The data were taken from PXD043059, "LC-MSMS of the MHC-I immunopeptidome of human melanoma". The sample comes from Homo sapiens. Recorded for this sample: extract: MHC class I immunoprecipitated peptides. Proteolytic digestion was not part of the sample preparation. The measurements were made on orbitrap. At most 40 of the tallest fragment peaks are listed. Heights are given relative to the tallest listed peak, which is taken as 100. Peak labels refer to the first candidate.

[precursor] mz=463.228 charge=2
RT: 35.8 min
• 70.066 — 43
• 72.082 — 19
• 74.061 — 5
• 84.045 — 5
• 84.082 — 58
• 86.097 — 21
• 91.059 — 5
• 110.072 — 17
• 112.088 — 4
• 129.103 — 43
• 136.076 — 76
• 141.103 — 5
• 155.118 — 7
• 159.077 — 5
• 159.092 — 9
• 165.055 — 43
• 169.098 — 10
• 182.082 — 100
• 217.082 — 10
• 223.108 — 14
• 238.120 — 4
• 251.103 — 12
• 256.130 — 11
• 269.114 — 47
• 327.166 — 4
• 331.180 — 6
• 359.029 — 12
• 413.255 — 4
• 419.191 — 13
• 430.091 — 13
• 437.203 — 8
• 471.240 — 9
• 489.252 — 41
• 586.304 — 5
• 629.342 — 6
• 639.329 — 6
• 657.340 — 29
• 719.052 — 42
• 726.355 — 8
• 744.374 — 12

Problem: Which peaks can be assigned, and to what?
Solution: y1 = 182.082, y2 = 269.114, y4 = 437.203, b3 = 331.180, b5 = 489.252, b6 = 586.304, b7 = 657.340, b8 = 744.374, y2-18 = 251.103, y4-18 = 419.191, b5-18 = 471.240, b7-18 = 639.329, b8-18 = 726.355, a7 = 629.342, int AP-28 = 141.103, int AS = 159.077, int AP = 169.098, int SAP-18 = 238.120, int SAP = 256.130, int ASAP = 327.166, imm P = 70.066, imm K-17 = 84.082, imm Y = 136.076

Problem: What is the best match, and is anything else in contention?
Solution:
  KMASAPASY [0.99]

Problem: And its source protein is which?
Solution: Sec1 family domain-containing protein 1 (SCFD1, Q8WVM8), residues 501 to 509.

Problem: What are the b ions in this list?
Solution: b3, b5, b6, b7 and b8.

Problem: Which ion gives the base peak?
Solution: For m/z 182.082, the assignment is y1: the last residue (Y), charge 1+.

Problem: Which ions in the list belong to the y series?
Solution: y1, y2 and y4.